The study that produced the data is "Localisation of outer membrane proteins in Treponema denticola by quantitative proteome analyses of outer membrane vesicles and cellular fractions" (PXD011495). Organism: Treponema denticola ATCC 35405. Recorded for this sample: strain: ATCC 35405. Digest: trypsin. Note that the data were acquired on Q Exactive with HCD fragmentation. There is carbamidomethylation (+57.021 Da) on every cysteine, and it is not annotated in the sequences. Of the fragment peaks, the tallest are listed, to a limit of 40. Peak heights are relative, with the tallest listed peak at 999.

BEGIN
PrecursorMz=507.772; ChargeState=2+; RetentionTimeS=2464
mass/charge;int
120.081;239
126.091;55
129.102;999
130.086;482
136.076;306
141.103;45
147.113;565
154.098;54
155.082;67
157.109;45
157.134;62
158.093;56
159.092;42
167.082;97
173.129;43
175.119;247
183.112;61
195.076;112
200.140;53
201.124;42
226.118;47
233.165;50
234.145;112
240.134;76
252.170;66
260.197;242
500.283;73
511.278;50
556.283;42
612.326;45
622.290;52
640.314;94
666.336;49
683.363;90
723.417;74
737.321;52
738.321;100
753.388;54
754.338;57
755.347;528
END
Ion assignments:
129.10	y1-H2O
147.11	y1
755.35	b6
130.09	y1-NH3
260.20	y2
738.32	b6-NH3
511.28	b4
159.09	Imm-W
Best candidate: RPAWEDLK
Reliability: 0.99
Could also be: none
Formula: C46H71N13O13; Cleavages seen: 3 of 7; Source protein: Type-4 uracil-DNA glycosylase (TDE_2491, Q73JU4); Position in protein: 243-250; Measured neutral mass: 1013.529 Da